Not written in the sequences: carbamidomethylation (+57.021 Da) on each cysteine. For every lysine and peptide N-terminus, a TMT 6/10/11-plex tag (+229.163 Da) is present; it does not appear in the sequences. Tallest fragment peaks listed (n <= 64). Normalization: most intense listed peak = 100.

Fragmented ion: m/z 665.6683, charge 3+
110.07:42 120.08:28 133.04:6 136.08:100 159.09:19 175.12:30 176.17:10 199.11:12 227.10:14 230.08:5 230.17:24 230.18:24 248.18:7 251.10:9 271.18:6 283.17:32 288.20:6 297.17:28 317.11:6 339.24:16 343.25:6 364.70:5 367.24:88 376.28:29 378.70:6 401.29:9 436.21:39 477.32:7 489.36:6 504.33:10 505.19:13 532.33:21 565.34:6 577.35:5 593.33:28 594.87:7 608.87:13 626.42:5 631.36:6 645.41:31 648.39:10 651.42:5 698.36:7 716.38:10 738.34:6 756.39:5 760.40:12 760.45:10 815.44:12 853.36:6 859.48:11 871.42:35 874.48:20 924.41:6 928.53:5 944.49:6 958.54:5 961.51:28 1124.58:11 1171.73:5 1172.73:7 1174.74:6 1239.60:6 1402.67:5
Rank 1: HPEYDYSNDLMLLR
Match confidence: high, 99%
Calculated monoisotopic mass: 1993.9771 Da | Precursor mass error: +3.0 ppm | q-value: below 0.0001 | Precursor neutral mass: 1993.983 Da | Residues the ladder does not order: P2-E3
Peaks accounted for:
136.08  immonium Y
367.24  b(1)
110.07  immonium H
436.21  b(5)(2+)
871.42  b(5)
645.41  y(5)
175.12  y(1)
961.51  y(8)
297.17  b(3)(2+)
593.33  b(3)
230.17  tag ion
532.33  y(4)
874.48  y(7)
339.24  a(1)
227.10  internal-PE
505.19  internal-PEYD
199.11  internal-PE-28
1124.58  y(9)
760.45  y(6)
251.10  internal-YS
401.29  y(3)
378.70  b(4)(2+)
1239.60  y(10)
944.49  y(8)-17
565.34  a(3)
288.20  y(2)
317.11  internal-SND
271.18  y(2)-17
756.39  b(4)
1402.67  y(11)
230.08  internal-ND

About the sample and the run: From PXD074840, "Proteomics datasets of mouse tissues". In terms of species, the sample is from Mus musculus. Sample conditions: strain: C57BL/6N; sex: male and female mixed in TMT set. Digestion of the proteins employed trypsin. Instrument: Orbitrap Exploris 240 (fragmentation by HCD).